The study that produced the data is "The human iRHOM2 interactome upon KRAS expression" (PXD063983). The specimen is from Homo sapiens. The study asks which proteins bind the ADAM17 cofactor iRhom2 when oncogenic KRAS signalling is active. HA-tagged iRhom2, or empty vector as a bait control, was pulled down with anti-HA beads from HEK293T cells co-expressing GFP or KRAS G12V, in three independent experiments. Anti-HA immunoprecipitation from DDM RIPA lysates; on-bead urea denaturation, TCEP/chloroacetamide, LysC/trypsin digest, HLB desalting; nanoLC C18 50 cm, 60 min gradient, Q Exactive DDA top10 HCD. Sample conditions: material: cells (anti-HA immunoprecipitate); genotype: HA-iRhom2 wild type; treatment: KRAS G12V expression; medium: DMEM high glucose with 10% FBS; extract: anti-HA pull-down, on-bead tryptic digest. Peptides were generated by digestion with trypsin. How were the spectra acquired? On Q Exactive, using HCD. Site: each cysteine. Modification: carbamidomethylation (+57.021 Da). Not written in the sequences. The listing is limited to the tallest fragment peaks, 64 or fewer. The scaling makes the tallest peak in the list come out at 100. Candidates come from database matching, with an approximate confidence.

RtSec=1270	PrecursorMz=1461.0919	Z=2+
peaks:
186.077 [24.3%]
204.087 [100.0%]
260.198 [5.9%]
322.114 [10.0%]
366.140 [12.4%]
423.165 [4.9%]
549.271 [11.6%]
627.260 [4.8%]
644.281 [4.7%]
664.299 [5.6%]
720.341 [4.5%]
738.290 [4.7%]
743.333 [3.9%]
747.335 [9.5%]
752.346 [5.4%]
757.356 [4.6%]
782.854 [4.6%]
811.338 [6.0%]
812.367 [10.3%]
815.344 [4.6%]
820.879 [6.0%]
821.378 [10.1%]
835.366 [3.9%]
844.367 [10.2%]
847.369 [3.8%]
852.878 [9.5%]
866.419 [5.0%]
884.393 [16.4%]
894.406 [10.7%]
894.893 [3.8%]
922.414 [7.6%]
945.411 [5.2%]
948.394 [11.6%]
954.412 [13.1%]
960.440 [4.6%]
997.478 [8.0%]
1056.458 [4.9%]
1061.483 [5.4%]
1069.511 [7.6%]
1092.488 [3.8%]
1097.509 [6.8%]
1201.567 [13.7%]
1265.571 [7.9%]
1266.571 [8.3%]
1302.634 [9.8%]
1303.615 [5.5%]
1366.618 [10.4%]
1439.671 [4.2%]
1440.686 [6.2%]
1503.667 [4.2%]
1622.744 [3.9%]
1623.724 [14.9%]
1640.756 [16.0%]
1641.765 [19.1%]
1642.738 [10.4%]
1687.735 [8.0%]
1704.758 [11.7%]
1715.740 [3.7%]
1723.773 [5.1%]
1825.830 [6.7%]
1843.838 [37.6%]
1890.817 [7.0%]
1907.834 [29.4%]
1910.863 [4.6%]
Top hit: SN(+1216.42)HTGFLHM(+15.99)DCEIK, probability 90%
Formula: C117H185N23O59S2; Calculated monoisotopic mass: 2920.1624 Da; Matched intensity: 58%; Protein match: Inactive rhomboid protein 2 (RHBDF2, Q6PJF5); Location: 583-596; Species: Homo sapiens; Observed mass: 2920.169 Da; Order not fixed by the main ion series: S1-N2, G5-F6, C11-E12, I13-K14
Interpreted peaks: 260.198 -> y2, 549.271 -> y4, 664.299 -> y5, 811.338 -> y6, 948.394 -> y7, 1061.483 -> y8, 1265.571 -> y10, 1366.618 -> y11, 1503.667 -> y12, 752.346 -> y12++, 644.281 -> b6, 747.335 -> y6-CH4SO, 884.393 -> y7-CH4SO, 997.478 -> y8-CH4SO, 1201.567 -> y10-CH4SO, 1439.671 -> y12-CH4SO, 720.341 -> y12-CH4SO++, 743.333 -> y12-H2O++, 322.114 -> b3-NH3, 423.165 -> b4-NH3, 627.260 -> b6-NH3, 1092.488 -> b10-CH4SO, 186.077 -> ox HexNAc-H2O, 204.087 -> ox HexNAc, 366.140 -> ox HexHexNAc, 852.878 -> Y0++, 954.412 -> Y1++, 1704.758 -> Y0, 1907.834 -> Y1, 1266.571 -> y10 iso1, 1440.686 -> y12-CH4SO iso1